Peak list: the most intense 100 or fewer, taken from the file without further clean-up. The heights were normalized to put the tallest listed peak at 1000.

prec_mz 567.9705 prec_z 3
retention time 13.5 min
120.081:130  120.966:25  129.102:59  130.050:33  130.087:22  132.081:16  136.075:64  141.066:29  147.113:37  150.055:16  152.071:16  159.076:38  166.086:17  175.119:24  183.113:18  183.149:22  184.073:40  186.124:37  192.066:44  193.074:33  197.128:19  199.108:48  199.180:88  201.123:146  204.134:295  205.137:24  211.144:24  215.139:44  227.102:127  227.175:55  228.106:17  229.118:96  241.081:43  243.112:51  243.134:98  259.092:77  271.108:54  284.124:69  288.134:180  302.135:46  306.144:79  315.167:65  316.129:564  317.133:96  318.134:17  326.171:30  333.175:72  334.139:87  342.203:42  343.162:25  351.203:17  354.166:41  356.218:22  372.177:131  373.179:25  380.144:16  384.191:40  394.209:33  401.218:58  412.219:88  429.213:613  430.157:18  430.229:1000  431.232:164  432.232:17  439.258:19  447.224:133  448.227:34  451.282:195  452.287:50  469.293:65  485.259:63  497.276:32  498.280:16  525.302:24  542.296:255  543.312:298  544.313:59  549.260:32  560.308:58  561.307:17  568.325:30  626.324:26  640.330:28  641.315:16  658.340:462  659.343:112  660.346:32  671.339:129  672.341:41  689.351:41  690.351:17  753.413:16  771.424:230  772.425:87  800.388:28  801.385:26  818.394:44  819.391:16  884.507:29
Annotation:
120.081 → immonium F
129.102 → y1-H2O+
130.087 → y1-NH3+
147.113 → y1+
159.076 → a1+
183.149 → int(LP-CO)
186.124 → y2-H2O+
199.108 → int(PE-CO)
199.180 → int(LL-CO)
201.123 → int(LD-CO)
204.134 → y2+
205.137 → y2+ 13C
211.144 → int(LP)
215.139 → int(LE-CO)
227.102 → int(PE)
227.175 → int(LL)
228.106 → int(PE) 13C
229.118 → int(LD)
241.081 → int(EE-H2O)
243.134 → int(LE)
259.092 → int(EE)
284.124 → int(PEG)
306.144 → a2+
315.167 → y3-H2O+
316.129 → b2-H2O+
317.133 → b2-H2O+ 13C
318.134 → b2-H2O+ 13C2
326.171 → int(DLP)
333.175 → y3+
334.139 → b2+
342.203 → int(LLD)
354.166 → int(LEE-H2O)
356.218 → int(LLE)
372.177 → int(LEE)
373.179 → int(LEE) 13C
412.219 → y4-H2O+
429.213 → b3-H2O+
430.229 → y4+
431.232 → y4+ 13C
432.232 → y4+ 13C2
439.258 → int(LDLP)
447.224 → b3+
448.227 → b3+ 13C
485.259 → int(LLEE)
525.302 → y5-H2O+
542.296 → b4-H2O+
543.312 → y5+
544.313 → y5+ 13C
560.308 → b4+
561.307 → b4+ 13C
640.330 → y6-H2O+
641.315 → y6-NH3+
658.340 → y6+
659.343 → y6+ 13C
660.346 → y6+ 13C2
671.339 → b5-H2O+
672.341 → b5-H2O+ 13C
689.351 → b5+
690.351 → b5+ 13C
753.413 → y7-H2O+
771.424 → y7+
772.425 → y7+ 13C
800.388 → b6-H2O+
801.385 → b6-H2O+ 13C
818.394 → b6+
819.391 → b6+ 13C
884.507 → y8+
Best hit: (+57.02)-EFLLEELLDLPEGK
Est. probability: 35%
Alternatives: E(+57.02)FLLEELLDLPEGK [20%]
These differ only in where the modification sits.
Neutral mass: 1700.890 Da

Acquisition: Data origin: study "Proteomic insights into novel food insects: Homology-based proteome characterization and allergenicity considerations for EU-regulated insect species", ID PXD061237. Sample details: material: dried whole insect powder. The digest was prepared with trypsin. The instrument in this experiment was Q Exactive HF.